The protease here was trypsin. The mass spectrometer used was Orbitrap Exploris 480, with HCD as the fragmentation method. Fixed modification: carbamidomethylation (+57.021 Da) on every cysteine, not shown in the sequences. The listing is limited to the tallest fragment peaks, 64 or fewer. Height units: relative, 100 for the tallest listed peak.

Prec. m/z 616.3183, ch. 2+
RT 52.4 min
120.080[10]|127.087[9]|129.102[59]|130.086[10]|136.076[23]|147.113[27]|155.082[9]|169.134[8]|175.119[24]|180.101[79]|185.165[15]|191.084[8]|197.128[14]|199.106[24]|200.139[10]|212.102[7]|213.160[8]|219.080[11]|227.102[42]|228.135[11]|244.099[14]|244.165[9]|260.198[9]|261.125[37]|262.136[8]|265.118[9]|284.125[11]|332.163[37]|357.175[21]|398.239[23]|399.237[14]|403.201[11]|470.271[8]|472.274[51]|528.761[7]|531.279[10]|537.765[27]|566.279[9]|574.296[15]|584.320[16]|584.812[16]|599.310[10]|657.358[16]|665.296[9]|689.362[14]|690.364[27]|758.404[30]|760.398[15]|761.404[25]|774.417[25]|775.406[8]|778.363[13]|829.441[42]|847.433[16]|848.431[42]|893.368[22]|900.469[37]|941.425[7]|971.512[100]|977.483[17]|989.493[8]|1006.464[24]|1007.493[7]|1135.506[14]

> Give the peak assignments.
147.113 -> y1 +K, 262.136 -> y2 +D, 472.274 -> y4 +PL, 657.358 -> y6 +GQ, 758.404 -> y7 +T, 829.441 -> y8 +A, 900.469 -> y9 +A, 971.512 -> y10 +A, 261.125 -> b2 +IM(ox), 332.163 -> b3 +A, 403.201 -> b4 +A, 129.102 -> y1-H2O, 130.086 -> y1-NH3, 197.128 -> b2-CH4SO, 584.320 -> precursor-CH4SO^2

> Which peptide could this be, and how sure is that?
IM(ox)AAATGQPLDK (99%)
Probable second peptide in the scan: VGPESAGAYPGPK (2+), giving 244.165 -> y2, 398.239 -> y4, 689.362 -> y7, 760.398 -> y8, 847.433 -> y9